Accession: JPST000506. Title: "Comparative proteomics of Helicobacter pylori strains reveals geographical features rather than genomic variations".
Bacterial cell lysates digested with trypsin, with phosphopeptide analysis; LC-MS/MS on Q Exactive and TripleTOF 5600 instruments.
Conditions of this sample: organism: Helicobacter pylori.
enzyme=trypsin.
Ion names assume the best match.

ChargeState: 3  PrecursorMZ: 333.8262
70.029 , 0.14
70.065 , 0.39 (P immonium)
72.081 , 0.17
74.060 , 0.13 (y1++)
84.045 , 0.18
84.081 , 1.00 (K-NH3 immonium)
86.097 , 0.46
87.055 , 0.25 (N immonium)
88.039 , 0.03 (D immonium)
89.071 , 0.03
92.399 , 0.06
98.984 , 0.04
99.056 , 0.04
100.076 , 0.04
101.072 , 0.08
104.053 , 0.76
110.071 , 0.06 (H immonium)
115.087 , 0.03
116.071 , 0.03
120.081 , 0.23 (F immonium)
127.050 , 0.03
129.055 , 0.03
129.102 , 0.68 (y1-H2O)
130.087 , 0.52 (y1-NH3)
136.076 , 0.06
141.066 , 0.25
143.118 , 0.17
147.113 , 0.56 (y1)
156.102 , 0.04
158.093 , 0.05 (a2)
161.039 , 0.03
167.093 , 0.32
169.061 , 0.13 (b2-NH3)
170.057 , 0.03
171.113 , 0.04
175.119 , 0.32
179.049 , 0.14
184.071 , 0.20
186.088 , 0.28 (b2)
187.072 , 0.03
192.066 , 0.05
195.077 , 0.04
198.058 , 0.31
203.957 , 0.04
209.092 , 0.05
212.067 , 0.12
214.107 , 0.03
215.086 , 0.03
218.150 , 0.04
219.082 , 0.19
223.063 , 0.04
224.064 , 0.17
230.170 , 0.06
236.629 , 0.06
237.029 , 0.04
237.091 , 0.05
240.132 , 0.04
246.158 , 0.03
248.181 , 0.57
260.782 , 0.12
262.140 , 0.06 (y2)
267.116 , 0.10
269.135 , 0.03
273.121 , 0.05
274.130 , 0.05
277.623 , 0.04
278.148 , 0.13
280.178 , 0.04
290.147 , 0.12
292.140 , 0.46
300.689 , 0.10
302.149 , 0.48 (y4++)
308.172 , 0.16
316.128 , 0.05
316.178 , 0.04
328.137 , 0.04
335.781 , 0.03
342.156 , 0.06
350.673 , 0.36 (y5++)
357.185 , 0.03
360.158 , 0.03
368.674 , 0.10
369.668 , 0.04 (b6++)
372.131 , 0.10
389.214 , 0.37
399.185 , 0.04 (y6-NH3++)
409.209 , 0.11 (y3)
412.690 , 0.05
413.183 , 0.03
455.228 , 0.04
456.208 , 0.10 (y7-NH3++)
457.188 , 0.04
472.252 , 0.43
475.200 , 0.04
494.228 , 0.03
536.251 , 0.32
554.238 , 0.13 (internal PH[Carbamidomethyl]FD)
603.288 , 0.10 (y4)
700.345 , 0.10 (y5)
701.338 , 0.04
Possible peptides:
#1 ANNPH[Carbamidomethyl]FDK [90%]
Molecular formula: C43H62N14O14
Calculated mass: 998.4570 Da
Explained intensity: 39%
Bonds covered: 6 of 7
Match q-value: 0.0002
Precursor neutral mass: 998.457 Da
Residues the ladder does not order: A1-N2